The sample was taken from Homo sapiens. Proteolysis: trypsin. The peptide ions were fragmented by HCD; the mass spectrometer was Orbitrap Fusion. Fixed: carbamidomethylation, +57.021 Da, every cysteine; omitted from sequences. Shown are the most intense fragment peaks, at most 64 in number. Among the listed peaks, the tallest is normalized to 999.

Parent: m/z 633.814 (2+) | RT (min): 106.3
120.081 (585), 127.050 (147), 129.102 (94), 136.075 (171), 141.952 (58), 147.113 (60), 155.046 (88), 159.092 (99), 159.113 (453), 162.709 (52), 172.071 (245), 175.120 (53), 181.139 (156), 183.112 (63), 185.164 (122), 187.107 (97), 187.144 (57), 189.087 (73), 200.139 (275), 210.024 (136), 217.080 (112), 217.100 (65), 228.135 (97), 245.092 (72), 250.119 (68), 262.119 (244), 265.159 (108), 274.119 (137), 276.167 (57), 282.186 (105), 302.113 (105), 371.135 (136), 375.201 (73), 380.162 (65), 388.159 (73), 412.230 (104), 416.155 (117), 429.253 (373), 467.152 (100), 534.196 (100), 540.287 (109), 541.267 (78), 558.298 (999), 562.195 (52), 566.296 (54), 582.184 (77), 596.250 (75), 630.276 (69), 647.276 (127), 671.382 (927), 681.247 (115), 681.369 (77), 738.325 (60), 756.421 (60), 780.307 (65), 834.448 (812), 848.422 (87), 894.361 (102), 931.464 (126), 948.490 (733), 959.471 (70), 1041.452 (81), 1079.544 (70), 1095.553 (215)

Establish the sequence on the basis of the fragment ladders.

The precursor ion (m/z 633.814, charge 2+) has a neutral mass of 1265.613 Da.

With water plus a proton (19.018) as the starting point, the y ladder from the C-terminus reads:
y1 181.139: +162.121 = R(+6.02)
y2 282.186: +101.047 = T
y3 429.253: +147.067 = F
y4 558.298: +129.045 = E
y5 671.382: +113.084 = L/I
y6 834.448: +163.066 = Y
y7 948.490: +114.042 = N
y8 1095.553: +147.063 = F
MH+ - last y ion: 171.07 = possibly G + N

With a proton (1.007) as the starting point, the b ladder from the N-terminus reads:
b2 172.071: +171.064 = possibly G + N
b 596.250: +424.179 = residues left unassigned

Result: [gap 171.064]FNYLEFTR(+6), incomplete where a mass is shown. I and L are not distinguished.

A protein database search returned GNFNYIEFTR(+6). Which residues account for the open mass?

Gap 171.064 -> GN (171.064)
Total: 1265.614 Da calculated, 1265.613 Da from the precursor.

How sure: high
Fragment assignments: 120.081 = F immonium, 136.075 = Y immonium, 155.046 = b2-NH3, 172.071 = b2, 181.139 = y1, 262.119 = internal NF, 265.159 = y2-NH3, 282.186 = y2, 302.113 = b3-NH3, 412.230 = y3-NH3, 416.155 = b4-NH3, 429.253 = y3, 540.287 = y4-H2O, 541.267 = y4-NH3, 558.298 = y4, 596.250 = b5, 671.382 = y5, 834.448 = y6, 931.464 = y7-NH3, 948.490 = y7, 1095.553 = y8